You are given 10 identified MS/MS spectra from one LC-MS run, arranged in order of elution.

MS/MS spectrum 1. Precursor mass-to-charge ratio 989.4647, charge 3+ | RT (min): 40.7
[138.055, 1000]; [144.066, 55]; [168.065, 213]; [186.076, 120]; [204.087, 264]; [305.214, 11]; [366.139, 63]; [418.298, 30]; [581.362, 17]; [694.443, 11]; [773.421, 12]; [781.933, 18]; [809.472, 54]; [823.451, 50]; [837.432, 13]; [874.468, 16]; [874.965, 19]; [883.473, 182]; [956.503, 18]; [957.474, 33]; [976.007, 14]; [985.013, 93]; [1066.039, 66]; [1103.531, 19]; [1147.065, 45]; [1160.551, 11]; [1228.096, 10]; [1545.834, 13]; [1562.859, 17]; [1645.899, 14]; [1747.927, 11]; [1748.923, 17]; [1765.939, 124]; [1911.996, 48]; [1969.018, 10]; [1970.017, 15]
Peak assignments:
m/z 418.298: b(1)+
m/z 581.362: b(2)+
m/z 694.443: b(3)+
m/z 809.472: b(4)+
m/z 138.055: ox HexNAc fragment
m/z 144.066: ox HexNAc fragment
m/z 168.065: ox HexNAc-2H2O
m/z 186.076: ox HexNAc-H2O
m/z 204.087: ox HexNAc
m/z 366.139: ox HexHexNAc
m/z 781.933: Y0++
m/z 883.473: Y1++
m/z 956.503: Y1+Fuc++
m/z 985.013: Y2++
m/z 1066.039: Y3++
m/z 1147.065: Y4++
m/z 1228.096: Y5++
m/z 1562.859: Y0+
m/z 1765.939: Y1+
m/z 1911.996: Y1+Fuc+
m/z 1969.018: Y2+
m/z 305.214: tag ion
m/z 1970.017: Y2+ 13C
Ranking:
#1 (tmtpro)-LYLDHNN(HexNAc3Hex4Fuc1)LTR: 90%
Modifications: a TMTpro tag on the N-terminus and an N-glycan of composition HexNAc3Hex4Fuc1 on N7
Intensity explained: 91%
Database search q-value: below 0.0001

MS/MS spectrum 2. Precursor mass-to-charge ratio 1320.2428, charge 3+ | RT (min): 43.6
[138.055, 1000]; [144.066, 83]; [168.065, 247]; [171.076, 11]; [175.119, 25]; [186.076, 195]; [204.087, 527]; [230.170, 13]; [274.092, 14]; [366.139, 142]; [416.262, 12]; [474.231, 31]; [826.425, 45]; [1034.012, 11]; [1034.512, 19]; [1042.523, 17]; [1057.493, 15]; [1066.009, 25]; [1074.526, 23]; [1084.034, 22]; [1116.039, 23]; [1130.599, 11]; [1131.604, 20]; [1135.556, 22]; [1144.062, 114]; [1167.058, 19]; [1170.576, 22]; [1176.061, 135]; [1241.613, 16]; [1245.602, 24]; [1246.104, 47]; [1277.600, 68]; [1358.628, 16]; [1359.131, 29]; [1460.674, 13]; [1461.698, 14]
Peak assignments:
m/z 175.119: y(1)+
m/z 416.262: y(3)+
m/z 826.425: b(5)+
m/z 1057.493: b(7)+
m/z 1170.576: b(8)+
m/z 1241.613: b(9)+
m/z 1074.526: y(9)-NH3+
m/z 138.055: ox HexNAc fragment
m/z 144.066: ox HexNAc fragment
m/z 168.065: ox HexNAc-2H2O
m/z 186.076: ox HexNAc-H2O
m/z 204.087: ox HexNAc
m/z 366.139: ox HexHexNAc
m/z 1176.061: Y1++
m/z 1277.600: Y2++
m/z 1358.628: Y3++
m/z 1359.131: Y3++ 13C
Ranking:
#1 (tmtpro)-GTFTDC(cam)ALANM(ox)TEQIR plus an N-glycan near 1810 Da; its composition is open, taking the precursor as the M+1 isotope peak: 90%

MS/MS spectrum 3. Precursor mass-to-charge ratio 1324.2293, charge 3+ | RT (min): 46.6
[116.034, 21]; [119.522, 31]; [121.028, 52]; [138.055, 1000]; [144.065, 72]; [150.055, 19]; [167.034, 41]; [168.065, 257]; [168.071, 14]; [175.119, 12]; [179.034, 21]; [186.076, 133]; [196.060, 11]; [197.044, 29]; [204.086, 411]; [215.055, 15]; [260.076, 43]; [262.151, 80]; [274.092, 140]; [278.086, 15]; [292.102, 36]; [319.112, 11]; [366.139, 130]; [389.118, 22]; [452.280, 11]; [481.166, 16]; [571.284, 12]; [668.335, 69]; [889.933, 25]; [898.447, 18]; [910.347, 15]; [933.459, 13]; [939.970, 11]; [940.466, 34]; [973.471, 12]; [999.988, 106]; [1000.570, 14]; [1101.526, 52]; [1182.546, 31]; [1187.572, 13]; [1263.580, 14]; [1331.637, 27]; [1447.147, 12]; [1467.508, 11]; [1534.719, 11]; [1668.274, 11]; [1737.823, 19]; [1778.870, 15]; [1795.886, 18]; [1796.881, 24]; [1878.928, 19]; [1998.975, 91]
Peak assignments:
m/z 175.119: y(1)+
m/z 262.151: y(2)+
m/z 571.284: y(5)+
m/z 668.335: y(6)+
m/z 973.471: y(9)+
m/z 1101.526: y(10)+
m/z 452.280: b(1)+
m/z 138.055: ox HexNAc fragment
m/z 144.065: ox HexNAc fragment
m/z 168.065: ox HexNAc-2H2O
m/z 186.076: ox HexNAc-H2O
m/z 204.086: ox HexNAc
m/z 366.139: ox HexHexNAc
m/z 898.447: Y0++
m/z 999.988: Y1++
m/z 1182.546: Y3++
m/z 1263.580: Y4++
m/z 1795.886: Y0+
m/z 1998.975: Y1+
m/z 1796.881: Y0+ 13C
Ranking:
#1 (tmtpro)-FENQTGFPPPDSR carrying about 2175 Da of N-glycan of unsettled composition: 90%

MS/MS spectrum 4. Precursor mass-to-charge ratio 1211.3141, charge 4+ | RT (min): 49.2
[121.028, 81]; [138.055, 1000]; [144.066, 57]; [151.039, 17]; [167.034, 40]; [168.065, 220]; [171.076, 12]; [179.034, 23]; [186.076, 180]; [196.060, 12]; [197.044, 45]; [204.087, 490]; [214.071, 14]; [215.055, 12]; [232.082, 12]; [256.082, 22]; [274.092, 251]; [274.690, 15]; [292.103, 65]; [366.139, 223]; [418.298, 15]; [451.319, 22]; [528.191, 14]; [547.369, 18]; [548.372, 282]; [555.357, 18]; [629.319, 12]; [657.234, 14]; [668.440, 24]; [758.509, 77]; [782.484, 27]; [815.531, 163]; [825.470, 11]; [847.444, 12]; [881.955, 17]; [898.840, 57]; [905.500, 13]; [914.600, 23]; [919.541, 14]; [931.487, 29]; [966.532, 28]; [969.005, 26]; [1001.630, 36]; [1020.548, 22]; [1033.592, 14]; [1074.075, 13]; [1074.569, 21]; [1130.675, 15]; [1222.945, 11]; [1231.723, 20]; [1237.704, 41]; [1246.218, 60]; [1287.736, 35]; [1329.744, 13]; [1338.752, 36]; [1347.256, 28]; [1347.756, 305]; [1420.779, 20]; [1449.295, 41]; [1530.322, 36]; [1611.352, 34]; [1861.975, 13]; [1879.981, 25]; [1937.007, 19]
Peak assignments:
m/z 451.319: y(1)+
m/z 548.372: y(2)+
m/z 274.690: y(2)++
m/z 758.509: y(4)+
m/z 815.531: y(5)+
m/z 914.600: y(6)+
m/z 1001.630: y(7)+
m/z 1130.675: y(8)+
m/z 1231.723: y(9)+
m/z 418.298: b(1)+
m/z 555.357: b(2)+
m/z 668.440: b(3)+
m/z 782.484: b(4)+
m/z 919.541: b(5)+
m/z 1033.592: b(6)+
m/z 138.055: ox HexNAc fragment
m/z 144.066: ox HexNAc fragment
m/z 168.065: ox HexNAc-2H2O
m/z 186.076: ox HexNAc-H2O
m/z 204.087: ox HexNAc
m/z 274.092: ox NeuAc-H2O
m/z 292.103: ox NeuAc
m/z 366.139: ox HexHexNAc
m/z 528.191: ox Hex2HexNAc
m/z 657.234: ox HexHexNAcNeuAc
m/z 898.840: Y1+++
m/z 966.532: Y2+++
m/z 1020.548: Y3+++
m/z 1074.569: Y4+++
m/z 1246.218: Y0++
m/z 1347.756: Y1++
m/z 1420.779: Y1+Fuc++
m/z 1449.295: Y2++
m/z 1530.322: Y3++
m/z 1611.352: Y4++
Ranking:
#1 (tmtpro)-LHINHNN(HexNAc4Hex5Fuc1NeuAc2)LTESVGPLPK(tmtpro): 90%
Modifications: a TMTpro tag on the N-terminus, an N-glycan of composition HexNAc4Hex5Fuc1NeuAc2 on N7 and a TMTpro tag on K17
Intensity explained: 86%
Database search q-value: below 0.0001

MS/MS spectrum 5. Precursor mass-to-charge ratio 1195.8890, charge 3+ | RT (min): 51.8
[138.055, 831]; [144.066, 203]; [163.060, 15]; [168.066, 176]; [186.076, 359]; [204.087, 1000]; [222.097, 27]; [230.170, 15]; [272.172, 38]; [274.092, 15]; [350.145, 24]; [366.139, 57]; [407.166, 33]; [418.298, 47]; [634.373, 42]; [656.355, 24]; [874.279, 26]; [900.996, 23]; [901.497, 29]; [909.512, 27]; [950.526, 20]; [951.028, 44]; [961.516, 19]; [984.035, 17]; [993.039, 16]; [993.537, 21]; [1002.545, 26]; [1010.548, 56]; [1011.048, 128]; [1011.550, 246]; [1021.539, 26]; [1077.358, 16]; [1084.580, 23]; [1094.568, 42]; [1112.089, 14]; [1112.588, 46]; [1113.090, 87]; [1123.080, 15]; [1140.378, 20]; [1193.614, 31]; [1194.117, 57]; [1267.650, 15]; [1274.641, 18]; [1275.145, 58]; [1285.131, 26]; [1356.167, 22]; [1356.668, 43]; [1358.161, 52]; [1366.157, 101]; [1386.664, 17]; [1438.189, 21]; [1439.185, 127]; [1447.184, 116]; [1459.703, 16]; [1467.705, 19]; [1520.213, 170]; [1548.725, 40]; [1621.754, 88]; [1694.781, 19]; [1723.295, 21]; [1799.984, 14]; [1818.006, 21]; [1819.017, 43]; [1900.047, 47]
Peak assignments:
m/z 272.172: y(2)+
m/z 418.298: b(1)+
m/z 634.373: b(3)+
m/z 138.055: ox HexNAc fragment
m/z 144.066: ox HexNAc fragment
m/z 168.066: ox HexNAc-2H2O
m/z 186.076: ox HexNAc-H2O
m/z 204.087: ox HexNAc
m/z 366.139: ox HexHexNAc
m/z 1010.548: Y1++
m/z 1112.089: Y2++
m/z 1011.048: Y1++ 13C
m/z 1011.550: Y1++ 13C2
Ranking:
#1 (tmtpro)-ITDIENGSLANIPR plus an N-glycan near 1769 Da; its composition is open: 90%

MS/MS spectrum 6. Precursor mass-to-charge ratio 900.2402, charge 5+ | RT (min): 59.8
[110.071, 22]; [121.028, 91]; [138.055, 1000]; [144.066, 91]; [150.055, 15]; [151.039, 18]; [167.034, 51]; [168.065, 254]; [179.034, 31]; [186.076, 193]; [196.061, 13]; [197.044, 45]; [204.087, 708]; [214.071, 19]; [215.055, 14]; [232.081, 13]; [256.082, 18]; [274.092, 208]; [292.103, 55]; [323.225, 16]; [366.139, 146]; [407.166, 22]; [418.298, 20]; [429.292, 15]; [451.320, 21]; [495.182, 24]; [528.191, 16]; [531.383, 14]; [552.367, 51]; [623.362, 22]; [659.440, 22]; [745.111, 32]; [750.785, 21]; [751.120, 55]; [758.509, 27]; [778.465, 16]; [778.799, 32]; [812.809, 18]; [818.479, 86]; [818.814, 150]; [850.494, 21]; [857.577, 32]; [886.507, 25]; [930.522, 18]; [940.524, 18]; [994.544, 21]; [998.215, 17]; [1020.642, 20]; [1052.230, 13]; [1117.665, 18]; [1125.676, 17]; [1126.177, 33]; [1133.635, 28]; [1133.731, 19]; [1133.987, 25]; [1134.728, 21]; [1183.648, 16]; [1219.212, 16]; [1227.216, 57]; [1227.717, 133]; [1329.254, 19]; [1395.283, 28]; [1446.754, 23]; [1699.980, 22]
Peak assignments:
m/z 451.320: y(1)+
m/z 552.367: y(2)+
m/z 418.298: b(1)+
m/z 531.383: b(2)+
m/z 659.440: b(3)+
m/z 758.509: b(4)+
m/z 857.577: b(5)+
m/z 1020.642: b(6)+
m/z 1133.731: b(7)+
m/z 138.055: ox HexNAc fragment
m/z 144.066: ox HexNAc fragment
m/z 168.065: ox HexNAc-2H2O
m/z 186.076: ox HexNAc-H2O
m/z 204.087: ox HexNAc
m/z 274.092: ox NeuAc-H2O
m/z 292.103: ox NeuAc
m/z 366.139: ox HexHexNAc
m/z 528.191: ox Hex2HexNAc
m/z 750.785: Y0+++
m/z 818.479: Y1+++
m/z 1125.676: Y0++
m/z 1227.216: Y1++
m/z 110.071: Imm-H
m/z 751.120: Y0+++ 13C
m/z 818.814: Y1+++ 13C
m/z 1126.177: Y0++ 13C
m/z 1134.728: b(7)+ 13C
m/z 1227.717: Y1++ 13C
Ranking:
#1 (tmtpro)-LLQVVYLHSNN(HexNAc5Hex4NeuAc2)ITK(tmtpro) picked at isotope +1: 90%
Modifications: a TMTpro tag on the N-terminus, an N-glycan of composition HexNAc5Hex4NeuAc2 on N11 and a TMTpro tag on K14
Intensity explained: 80%
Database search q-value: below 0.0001

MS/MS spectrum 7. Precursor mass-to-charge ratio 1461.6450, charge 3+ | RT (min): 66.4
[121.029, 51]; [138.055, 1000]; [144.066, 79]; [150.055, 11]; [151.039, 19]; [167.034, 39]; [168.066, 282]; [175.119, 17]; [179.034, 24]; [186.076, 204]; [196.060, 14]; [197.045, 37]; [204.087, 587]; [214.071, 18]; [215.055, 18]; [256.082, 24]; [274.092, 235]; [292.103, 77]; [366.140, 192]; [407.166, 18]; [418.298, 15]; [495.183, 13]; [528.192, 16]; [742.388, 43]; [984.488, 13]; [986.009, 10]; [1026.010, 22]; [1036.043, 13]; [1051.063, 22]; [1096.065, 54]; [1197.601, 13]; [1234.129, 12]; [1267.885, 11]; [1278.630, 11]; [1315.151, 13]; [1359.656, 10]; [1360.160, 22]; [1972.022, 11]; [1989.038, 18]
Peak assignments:
m/z 175.119: y(1)+
m/z 742.388: y(5)+
m/z 418.298: b(1)+
m/z 138.055: ox HexNAc fragment
m/z 144.066: ox HexNAc fragment
m/z 168.066: ox HexNAc-2H2O
m/z 186.076: ox HexNAc-H2O
m/z 204.087: ox HexNAc
m/z 366.140: ox HexHexNAc
m/z 528.192: ox Hex2HexNAc
m/z 1096.065: Y1++
m/z 1197.601: Y2++
m/z 1278.630: Y3++
m/z 1359.656: Y4++
m/z 1360.160: Y4++ 13C
Ranking:
#1 (tmtpro)-LANLTQGEDQYYLR with an N-glycan of about 2394 Da, composition not settled, taking the precursor as the M+1 isotope peak: 90%

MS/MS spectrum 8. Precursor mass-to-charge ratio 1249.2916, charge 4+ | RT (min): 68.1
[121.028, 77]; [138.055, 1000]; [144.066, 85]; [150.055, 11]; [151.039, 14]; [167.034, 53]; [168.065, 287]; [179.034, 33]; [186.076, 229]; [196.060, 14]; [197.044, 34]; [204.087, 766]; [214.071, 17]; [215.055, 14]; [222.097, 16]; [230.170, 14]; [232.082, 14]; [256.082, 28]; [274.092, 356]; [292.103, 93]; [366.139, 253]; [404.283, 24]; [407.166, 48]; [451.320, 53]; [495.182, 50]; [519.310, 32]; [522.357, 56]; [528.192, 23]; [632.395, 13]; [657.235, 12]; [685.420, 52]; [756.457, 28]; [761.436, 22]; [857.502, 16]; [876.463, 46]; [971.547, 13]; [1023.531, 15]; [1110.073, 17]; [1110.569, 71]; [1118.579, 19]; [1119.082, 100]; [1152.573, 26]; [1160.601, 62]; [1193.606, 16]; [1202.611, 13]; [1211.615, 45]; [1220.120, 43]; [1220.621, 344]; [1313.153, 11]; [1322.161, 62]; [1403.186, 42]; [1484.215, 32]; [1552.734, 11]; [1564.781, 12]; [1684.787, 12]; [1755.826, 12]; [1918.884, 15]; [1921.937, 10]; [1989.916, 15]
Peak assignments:
m/z 451.320: y(1)+
m/z 522.357: y(2)+
m/z 685.420: y(3)+
m/z 756.457: y(4)+
m/z 857.502: y(5)+
m/z 971.547: y(6)+
m/z 404.283: b(1)+
m/z 519.310: b(2)+
m/z 632.395: b(3)+
m/z 761.436: b(4)+
m/z 876.463: b(5)+
m/z 1023.531: b(6)+
m/z 1152.573: b(7)+
m/z 1552.734: b(11)+
m/z 138.055: ox HexNAc fragment
m/z 144.066: ox HexNAc fragment
m/z 168.065: ox HexNAc-2H2O
m/z 186.076: ox HexNAc-H2O
m/z 204.087: ox HexNAc
m/z 274.092: ox NeuAc-H2O
m/z 292.103: ox NeuAc
m/z 366.139: ox HexHexNAc
m/z 528.192: ox Hex2HexNAc
m/z 657.235: ox HexHexNAcNeuAc
m/z 1119.082: Y0++
m/z 1220.621: Y1++
m/z 1322.161: Y2++
m/z 1403.186: Y3++
m/z 1484.215: Y4++
Ranking:
#1 (tmtpro)-VDLEDFENNTAYAK(tmtpro) with an N-glycan of about 2757 Da, composition not settled: 90%

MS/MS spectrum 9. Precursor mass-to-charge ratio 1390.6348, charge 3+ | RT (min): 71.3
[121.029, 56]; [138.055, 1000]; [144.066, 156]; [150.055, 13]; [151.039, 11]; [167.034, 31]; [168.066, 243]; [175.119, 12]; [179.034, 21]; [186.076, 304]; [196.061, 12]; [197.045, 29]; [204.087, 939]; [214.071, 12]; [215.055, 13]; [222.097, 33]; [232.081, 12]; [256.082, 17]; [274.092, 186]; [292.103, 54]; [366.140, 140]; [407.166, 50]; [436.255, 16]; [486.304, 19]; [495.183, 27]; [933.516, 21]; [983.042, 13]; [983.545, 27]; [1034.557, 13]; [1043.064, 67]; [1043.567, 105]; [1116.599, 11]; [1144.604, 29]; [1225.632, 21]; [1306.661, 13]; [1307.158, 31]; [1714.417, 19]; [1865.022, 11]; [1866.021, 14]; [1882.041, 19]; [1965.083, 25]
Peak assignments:
m/z 175.119: y(1)+
m/z 486.304: y(4)+
m/z 436.255: b(1)+
m/z 138.055: ox HexNAc fragment
m/z 144.066: ox HexNAc fragment
m/z 168.066: ox HexNAc-2H2O
m/z 186.076: ox HexNAc-H2O
m/z 204.087: ox HexNAc
m/z 274.092: ox NeuAc-H2O
m/z 292.103: ox NeuAc
m/z 366.140: ox HexHexNAc
m/z 1043.064: Y1++
m/z 1144.604: Y2++
m/z 1225.632: Y3++
m/z 1306.661: Y4++
m/z 1882.041: Y0+
m/z 1043.567: Y1++ 13C
m/z 1307.158: Y4++ 13C
Ranking:
#1 (tmtpro)-MIENGSLSFLPTLR carrying about 2288 Da of N-glycan of unsettled composition: 90%

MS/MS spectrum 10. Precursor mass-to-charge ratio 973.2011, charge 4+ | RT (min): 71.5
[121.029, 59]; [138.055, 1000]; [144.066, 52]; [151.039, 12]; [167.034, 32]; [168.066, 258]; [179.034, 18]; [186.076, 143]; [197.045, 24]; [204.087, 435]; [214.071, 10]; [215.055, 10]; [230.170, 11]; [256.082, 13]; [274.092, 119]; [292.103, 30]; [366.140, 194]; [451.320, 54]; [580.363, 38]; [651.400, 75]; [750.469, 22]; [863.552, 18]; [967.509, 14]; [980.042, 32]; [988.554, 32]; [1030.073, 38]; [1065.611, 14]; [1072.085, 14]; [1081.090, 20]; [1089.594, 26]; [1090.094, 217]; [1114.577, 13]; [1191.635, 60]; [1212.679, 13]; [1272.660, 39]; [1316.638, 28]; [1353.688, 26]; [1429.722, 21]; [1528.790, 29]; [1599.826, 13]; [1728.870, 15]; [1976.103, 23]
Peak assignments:
m/z 451.320: y(1)+
m/z 580.363: y(2)+
m/z 651.400: y(3)+
m/z 750.469: y(4)+
m/z 863.552: y(5)+
m/z 1065.611: y(7)+
m/z 1212.679: y(8)+
m/z 138.055: ox HexNAc fragment
m/z 144.066: ox HexNAc fragment
m/z 168.066: ox HexNAc-2H2O
m/z 186.076: ox HexNAc-H2O
m/z 204.087: ox HexNAc
m/z 274.092: ox NeuAc-H2O
m/z 292.103: ox NeuAc
m/z 366.140: ox HexHexNAc
m/z 988.554: Y0++
m/z 1090.094: Y1++
m/z 1191.635: Y2++
m/z 1272.660: Y3++
m/z 1353.688: Y4++
m/z 1976.103: Y0+
Ranking:
#1 (tmtpro)-N(HexNAc4Hex5NeuAc1)MTLFSDLVAEK(tmtpro): 90%
Modifications: a TMTpro tag on the N-terminus, an N-glycan of composition HexNAc4Hex5NeuAc1 on N1 and a TMTpro tag on K12
Intensity explained: 86%
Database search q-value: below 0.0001

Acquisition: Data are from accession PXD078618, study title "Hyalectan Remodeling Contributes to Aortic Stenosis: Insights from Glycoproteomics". The sample derives from Homo sapiens. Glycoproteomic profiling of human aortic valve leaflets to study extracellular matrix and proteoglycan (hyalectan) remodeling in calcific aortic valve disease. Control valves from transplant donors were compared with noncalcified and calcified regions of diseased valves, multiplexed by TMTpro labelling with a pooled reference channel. Sample conditions: material: aortic valve leaflet; extract: guanidine HCl extract, glycopeptide enriched (HILIC-Z); multiplexed groups: control valve, noncalcified and calcified regions of diseased valve, pooled reference. Proteins were proteolysed with trypsin. Note that the data were acquired on Orbitrap Ascend with HCD fragmentation.